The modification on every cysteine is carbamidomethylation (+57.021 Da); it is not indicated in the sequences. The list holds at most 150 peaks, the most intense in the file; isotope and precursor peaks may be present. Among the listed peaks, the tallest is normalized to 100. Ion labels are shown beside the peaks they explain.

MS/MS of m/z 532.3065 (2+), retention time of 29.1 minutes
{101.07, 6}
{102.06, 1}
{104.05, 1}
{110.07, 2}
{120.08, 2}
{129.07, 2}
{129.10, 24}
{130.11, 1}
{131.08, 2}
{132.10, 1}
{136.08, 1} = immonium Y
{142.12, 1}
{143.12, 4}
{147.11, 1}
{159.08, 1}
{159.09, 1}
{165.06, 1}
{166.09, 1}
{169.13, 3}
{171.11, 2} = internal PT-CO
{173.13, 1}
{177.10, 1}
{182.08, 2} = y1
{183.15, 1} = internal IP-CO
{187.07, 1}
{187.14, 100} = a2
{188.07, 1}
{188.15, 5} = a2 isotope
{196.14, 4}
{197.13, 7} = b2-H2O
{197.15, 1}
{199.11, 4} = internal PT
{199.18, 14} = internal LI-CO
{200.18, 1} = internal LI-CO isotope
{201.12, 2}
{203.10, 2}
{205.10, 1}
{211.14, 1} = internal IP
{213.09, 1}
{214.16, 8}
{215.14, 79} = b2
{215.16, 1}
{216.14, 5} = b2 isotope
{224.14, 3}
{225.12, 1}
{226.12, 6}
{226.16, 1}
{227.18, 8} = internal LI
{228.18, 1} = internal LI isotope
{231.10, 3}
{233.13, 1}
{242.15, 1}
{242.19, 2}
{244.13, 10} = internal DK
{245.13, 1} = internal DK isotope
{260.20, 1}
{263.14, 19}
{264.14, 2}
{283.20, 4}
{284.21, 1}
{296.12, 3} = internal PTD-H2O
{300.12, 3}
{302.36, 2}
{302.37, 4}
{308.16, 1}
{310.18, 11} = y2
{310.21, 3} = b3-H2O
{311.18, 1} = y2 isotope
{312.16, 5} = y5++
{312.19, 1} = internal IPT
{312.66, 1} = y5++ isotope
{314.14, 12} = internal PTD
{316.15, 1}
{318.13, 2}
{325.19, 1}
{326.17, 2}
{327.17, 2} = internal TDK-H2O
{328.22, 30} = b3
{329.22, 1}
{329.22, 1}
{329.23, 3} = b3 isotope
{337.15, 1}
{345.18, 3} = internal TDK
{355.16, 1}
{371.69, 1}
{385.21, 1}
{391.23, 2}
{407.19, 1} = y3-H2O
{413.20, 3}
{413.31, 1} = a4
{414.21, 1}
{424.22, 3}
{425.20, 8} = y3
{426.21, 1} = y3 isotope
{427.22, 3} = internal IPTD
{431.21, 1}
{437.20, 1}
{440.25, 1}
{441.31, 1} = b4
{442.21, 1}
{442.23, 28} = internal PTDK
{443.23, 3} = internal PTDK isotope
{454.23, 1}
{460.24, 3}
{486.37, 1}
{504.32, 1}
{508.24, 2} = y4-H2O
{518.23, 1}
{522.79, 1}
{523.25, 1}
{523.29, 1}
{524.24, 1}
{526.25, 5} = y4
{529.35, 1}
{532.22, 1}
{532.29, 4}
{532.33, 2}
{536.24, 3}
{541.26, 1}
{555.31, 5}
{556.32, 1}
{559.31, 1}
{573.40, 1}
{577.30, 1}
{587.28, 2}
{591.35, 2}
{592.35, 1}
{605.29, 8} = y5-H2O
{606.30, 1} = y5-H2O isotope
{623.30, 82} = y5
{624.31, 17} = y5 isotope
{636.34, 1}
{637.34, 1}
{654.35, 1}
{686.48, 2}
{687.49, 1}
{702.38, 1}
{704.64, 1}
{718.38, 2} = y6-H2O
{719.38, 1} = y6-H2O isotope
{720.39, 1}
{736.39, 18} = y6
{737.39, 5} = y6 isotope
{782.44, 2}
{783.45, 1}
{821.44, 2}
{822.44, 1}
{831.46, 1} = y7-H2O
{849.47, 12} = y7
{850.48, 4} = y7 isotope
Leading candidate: TLIIPTDKY [0.99]
Error: +2.2 ppm
Backbone bonds with an ion: 7 of 8
Observed mass: 1062.598 Da
Peptide ends: one end was not made by the enzyme

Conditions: The sample under study is from Legionella pneumophila. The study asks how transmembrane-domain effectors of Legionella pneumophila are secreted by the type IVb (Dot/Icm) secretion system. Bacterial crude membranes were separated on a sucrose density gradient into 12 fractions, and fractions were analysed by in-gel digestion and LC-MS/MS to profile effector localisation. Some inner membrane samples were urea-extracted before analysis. Digestion: trypsin. Spectra from Q Exactive, fragmentation method HCD.